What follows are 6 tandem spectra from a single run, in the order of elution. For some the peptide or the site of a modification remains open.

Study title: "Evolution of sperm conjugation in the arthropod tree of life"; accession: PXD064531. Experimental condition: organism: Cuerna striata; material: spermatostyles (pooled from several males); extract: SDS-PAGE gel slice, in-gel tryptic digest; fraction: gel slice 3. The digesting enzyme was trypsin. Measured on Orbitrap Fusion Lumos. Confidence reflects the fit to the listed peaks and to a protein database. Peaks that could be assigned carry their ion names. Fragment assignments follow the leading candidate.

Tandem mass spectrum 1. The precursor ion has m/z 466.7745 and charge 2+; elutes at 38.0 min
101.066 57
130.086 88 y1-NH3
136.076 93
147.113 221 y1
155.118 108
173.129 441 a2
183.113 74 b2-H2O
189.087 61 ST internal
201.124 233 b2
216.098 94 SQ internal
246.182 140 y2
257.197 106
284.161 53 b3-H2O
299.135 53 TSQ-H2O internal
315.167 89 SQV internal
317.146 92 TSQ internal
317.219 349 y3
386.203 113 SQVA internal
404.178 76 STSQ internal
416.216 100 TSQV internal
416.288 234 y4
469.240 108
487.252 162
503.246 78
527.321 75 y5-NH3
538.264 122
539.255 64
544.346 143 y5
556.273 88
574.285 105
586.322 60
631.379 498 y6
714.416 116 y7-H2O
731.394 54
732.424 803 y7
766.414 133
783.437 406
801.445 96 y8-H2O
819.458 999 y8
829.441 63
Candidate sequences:
* LSTSQVAVK | 0.99

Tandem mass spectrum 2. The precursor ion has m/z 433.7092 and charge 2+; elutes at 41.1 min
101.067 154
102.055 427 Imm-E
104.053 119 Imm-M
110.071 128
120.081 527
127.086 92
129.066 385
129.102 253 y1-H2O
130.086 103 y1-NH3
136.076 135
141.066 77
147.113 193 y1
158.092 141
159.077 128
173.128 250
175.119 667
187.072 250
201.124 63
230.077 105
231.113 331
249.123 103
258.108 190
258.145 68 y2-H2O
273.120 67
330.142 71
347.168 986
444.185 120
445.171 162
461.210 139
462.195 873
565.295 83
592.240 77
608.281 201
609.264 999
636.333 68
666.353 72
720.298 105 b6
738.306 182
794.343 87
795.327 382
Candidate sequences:
* MNTMLEK | 0.35
* KESAM[Oxidation]ER | 0.10

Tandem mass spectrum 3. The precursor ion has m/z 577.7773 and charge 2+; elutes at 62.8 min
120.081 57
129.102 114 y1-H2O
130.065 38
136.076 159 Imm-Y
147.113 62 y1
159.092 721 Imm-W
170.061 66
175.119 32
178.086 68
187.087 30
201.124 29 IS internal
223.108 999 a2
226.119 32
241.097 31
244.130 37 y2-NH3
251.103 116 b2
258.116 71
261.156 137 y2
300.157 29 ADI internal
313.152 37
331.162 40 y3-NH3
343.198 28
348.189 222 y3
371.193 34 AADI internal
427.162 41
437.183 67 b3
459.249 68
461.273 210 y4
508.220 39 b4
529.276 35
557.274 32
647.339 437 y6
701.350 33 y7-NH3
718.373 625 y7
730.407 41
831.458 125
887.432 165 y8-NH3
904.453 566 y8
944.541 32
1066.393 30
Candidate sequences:
* SYWAADISNK | 0.99

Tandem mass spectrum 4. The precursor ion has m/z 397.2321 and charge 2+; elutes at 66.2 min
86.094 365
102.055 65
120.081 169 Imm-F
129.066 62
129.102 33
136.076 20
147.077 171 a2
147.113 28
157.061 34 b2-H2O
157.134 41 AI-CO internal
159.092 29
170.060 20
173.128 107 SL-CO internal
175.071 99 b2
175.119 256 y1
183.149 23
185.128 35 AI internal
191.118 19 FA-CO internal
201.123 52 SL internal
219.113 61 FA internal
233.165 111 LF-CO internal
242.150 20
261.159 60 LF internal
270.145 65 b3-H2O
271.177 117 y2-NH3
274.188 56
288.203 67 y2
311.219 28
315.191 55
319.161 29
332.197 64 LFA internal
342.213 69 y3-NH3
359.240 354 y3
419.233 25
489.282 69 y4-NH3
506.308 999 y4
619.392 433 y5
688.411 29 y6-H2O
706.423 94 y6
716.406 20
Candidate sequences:
* SSLFAIR | 0.98

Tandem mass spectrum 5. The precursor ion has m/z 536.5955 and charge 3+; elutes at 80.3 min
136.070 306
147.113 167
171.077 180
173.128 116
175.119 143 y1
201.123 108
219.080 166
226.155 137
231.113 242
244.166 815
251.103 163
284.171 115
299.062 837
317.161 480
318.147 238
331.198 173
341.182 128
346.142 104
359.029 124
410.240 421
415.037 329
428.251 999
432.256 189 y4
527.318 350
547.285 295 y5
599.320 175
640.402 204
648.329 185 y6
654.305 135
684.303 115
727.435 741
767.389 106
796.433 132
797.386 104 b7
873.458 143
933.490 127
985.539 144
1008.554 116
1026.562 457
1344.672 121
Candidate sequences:
* IPPWSSEYTDSIGR | 0.90

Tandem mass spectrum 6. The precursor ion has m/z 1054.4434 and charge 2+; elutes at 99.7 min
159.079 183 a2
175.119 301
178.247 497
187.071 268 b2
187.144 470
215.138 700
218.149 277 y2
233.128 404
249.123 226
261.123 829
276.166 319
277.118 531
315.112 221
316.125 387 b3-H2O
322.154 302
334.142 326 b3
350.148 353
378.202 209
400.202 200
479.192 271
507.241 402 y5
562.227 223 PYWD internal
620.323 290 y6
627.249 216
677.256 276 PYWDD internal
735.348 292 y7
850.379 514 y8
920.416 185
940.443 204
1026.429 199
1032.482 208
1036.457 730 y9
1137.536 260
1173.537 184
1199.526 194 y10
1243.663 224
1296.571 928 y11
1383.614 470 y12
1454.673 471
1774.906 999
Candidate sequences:
* GEFEFDSPYWDDISDSAK | 0.99